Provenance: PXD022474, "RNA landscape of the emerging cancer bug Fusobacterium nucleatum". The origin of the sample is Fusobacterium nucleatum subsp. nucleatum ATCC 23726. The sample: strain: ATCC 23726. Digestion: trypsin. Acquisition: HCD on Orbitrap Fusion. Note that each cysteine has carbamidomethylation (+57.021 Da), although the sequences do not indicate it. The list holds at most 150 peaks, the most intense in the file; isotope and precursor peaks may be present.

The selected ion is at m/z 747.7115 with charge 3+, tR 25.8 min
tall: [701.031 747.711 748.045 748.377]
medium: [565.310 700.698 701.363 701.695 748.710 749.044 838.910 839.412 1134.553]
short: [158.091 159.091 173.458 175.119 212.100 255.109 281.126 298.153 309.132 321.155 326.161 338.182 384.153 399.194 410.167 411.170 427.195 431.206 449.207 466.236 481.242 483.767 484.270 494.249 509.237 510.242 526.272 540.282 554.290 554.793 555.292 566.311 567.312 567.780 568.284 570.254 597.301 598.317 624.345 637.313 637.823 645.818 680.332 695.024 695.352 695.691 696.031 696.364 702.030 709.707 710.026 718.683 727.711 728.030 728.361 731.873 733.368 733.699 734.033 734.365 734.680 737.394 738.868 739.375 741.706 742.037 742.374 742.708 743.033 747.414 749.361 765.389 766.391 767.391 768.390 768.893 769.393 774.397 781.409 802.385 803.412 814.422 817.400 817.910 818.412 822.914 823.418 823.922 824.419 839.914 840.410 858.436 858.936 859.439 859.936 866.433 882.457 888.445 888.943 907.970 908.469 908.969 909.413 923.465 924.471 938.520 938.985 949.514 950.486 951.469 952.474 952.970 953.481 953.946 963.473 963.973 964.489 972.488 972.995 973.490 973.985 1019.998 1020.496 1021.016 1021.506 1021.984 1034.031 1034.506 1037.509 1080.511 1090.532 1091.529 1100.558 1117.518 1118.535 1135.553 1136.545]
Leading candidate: [+26.0157]-DREVAPAWRPNGSVDVQYR
Reliability: medium
Observed mass: 2240.113 Da
Fragment assignments:
precursor(3+) 13C	748.045
precursor(3+)	747.711
precursor(3+) 13C2	748.377
y18(3+) 13C	701.031
precursor(3+) 13C3	748.710
y18(3+)	700.698
y18(3+) 13C2	701.363
y4	565.310
b15(2+) 13C	839.412
b15(2+)	838.910
y18(3+) 13C3	701.695
y10	1134.553
y14(2+)	822.914
y14(2+) 13C	823.418
b15(2+) 13C2	839.914
y10 13C	1135.553
y15(2+)	858.436
y15(2+) 13C	858.936
y17(2+) 13C	972.995
y17(2+)	972.488
precursor-H2O(3+) 13C2	742.374
y16(2+) 13C	908.469
y4 13C	566.311
y14(2+) 13C2	823.922
precursor-H2O(3+) 13C	742.037
y16(2+)	907.970
b7	765.389
precursor-H2O(3+)	741.706
y1	175.119
b17(2+)	952.474
b9(2+)	554.290
y17(2+) 13C2	973.490
b3-NH3	410.167
b17(2+) 13C	952.970
precursor-H2O(3+) 13C3	742.708
b5	597.301
b9(2+) 13C	554.793
y15(2+) 13C2	859.439
y8	923.465
y16(2+) 13C2	908.969
b15(2+) 13C3	840.410
y2-NH3	321.155
b9-NH3	1090.532
imm(W)	159.091
y15(2+) 13C3	859.936
b16(2+)	888.445
b16(2+) 13C	888.943
b2-NH3	281.126
b4-NH3	509.237
y8 13C	924.471
y1-NH3	158.091
y17(2+) 13C3	973.985
y10(2+)	567.780
y9	1037.509
b7 13C	766.391
y11-NH3(2+)	637.313
b2	298.153
b14(2+)	781.409
a7	737.394
b8	951.469
b9-NH3 13C	1091.529
y14(2+) 13C3	824.419
y17-H2O(2+)	963.473
b3	427.195
y10(2+) 13C	568.284
b9(2+) 13C2	555.292
y4 13C2	567.312
y5	680.332
y3	466.236
b7 13C2	767.391
y7	866.433
y13(2+)	774.397
y17-H2O(2+) 13C	963.973
y12(2+) 13C	739.375
b3-NH3 13C	411.170
internal-PNGSVD	570.254
y2	338.182
y10-NH3	1117.518
b13(2+)	731.873
a3	399.194
y12(2+)	738.868
b4-NH3 13C	510.242
y3-NH3	449.207